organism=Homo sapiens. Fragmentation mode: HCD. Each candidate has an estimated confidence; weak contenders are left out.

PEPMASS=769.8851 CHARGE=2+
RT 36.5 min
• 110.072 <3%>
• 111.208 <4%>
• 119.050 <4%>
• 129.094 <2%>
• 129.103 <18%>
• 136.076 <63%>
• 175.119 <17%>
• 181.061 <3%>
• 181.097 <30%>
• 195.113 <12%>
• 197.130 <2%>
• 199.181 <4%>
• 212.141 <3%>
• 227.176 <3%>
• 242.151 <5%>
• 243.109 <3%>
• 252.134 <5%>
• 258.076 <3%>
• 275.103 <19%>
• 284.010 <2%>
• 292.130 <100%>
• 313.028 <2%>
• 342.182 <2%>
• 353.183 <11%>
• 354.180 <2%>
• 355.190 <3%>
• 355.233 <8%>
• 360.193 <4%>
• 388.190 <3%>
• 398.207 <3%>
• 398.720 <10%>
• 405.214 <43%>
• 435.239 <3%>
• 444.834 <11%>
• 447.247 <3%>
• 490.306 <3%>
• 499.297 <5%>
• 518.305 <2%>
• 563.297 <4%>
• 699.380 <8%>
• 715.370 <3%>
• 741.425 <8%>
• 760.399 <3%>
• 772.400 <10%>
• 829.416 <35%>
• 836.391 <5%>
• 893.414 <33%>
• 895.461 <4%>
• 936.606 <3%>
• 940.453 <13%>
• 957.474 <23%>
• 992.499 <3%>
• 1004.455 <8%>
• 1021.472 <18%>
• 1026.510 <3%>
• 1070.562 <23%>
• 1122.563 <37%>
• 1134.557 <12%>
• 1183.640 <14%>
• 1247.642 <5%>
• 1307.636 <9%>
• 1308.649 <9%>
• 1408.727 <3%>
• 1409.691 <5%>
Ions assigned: y1 = 175.119 | y3 = 435.239 | y4 = 563.297 | y7 = 836.391 | y8 = 893.414 | y9 = 1021.472 | y10 = 1134.557 | y11 = 1247.642 | b2 = 292.130 | b3 = 405.214 | b7 = 760.399 | y4-CH4SO = 499.297 | y6-CH4SO = 715.370 | y7-CH4SO = 772.400 | y9-CH4SO = 957.474 | y9-NH3 = 1004.455 | y10-CH4SO = 1070.562 | y11-CH4SO = 1183.640 | b2-NH3 = 275.103 | b3-NH3 = 388.190 | b8-H2O = 829.416 | internal LL-CO = 199.181 | internal LL = 227.176 | internal QL = 242.151 | internal QGG = 243.109 | internal QLL = 355.233 | immonium Y = 136.076
Best candidate: YQLLQGGSEQM(+15.99)LR (prob. 0.99)
PTMs: oxidation on M11 | Monoisotopic mass: 1537.7559 Da | Mass error: -0.1 ppm | Intensity explained: 65% | Bond coverage: 9 of 12 | Precursor neutral mass: 1537.756 Da | Stretches of unproven order: Y1-Q2, S8-E9, M11-L12